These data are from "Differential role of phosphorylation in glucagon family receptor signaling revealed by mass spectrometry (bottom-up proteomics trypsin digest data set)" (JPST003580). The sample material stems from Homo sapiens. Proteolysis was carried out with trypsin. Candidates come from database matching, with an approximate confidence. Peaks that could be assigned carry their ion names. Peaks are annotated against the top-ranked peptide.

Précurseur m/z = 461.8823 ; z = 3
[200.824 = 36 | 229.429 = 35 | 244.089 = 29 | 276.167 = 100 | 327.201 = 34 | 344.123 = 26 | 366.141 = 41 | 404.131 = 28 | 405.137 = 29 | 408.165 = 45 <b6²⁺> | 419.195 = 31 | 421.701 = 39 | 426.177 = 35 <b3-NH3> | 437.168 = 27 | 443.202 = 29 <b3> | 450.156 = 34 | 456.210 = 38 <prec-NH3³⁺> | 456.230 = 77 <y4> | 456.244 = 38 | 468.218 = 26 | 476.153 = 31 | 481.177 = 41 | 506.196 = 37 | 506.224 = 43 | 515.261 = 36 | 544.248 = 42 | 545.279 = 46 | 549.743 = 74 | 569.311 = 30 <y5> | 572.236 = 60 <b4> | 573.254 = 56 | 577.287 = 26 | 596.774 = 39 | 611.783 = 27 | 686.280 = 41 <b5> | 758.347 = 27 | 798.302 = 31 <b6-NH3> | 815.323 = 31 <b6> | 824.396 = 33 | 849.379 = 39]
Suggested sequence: [Carbamidomethyl]-DRNENEIGHSR
Chance of being right: 0.35
Next best: D[Carbamidomethyl]RNENEIGHSR, 0.20; DRNE[Carbamidomethyl]NEIGHSR, 0.05
Same sequence; the site is what is uncertain.